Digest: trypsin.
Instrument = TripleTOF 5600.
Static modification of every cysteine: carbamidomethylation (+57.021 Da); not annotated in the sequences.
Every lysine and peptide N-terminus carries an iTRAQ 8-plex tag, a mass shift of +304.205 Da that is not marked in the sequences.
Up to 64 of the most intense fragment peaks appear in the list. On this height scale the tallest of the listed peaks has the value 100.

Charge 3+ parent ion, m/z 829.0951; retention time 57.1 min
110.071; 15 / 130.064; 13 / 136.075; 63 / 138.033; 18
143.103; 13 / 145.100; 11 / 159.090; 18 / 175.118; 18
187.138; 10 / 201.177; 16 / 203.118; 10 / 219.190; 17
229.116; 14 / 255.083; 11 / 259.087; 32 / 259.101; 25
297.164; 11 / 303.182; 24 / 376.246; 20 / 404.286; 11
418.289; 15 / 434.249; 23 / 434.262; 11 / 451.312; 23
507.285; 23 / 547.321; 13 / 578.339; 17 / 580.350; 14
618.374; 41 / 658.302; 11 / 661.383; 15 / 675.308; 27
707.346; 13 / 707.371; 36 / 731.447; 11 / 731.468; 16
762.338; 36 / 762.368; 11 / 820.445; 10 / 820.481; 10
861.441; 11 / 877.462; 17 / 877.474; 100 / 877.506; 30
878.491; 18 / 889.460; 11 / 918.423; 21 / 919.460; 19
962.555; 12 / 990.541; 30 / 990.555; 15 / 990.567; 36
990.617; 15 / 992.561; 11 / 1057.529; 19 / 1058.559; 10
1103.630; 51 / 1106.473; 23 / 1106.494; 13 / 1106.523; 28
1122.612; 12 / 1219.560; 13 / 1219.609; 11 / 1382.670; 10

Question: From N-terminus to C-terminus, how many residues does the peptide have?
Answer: The peptide is 22 residues long.

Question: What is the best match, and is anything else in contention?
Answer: AMAELGLLYLGMGVSGGEEGAR
Assignment confidence: very strong, 99%
Not ruled out: none in contention

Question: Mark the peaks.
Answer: 136.075 -> immonium Y | 175.118 -> y1 | 303.182 -> y3 | 376.246 -> b1 | 507.285 -> b2 | 578.339 -> b3 | 675.308 -> y7 | 707.371 -> b4 | 762.338 -> y8 | 820.445 -> b5 | 877.474 -> b6 | 918.423 -> y10 | 962.555 -> a7 | 990.555 -> b7 | 1103.630 -> b8 | 1106.494 -> y12 | 1219.560 -> y13

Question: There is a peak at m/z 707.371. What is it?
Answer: For m/z 707.371, the assignment is b4: the first 4 residues (AMAE), charge 1+.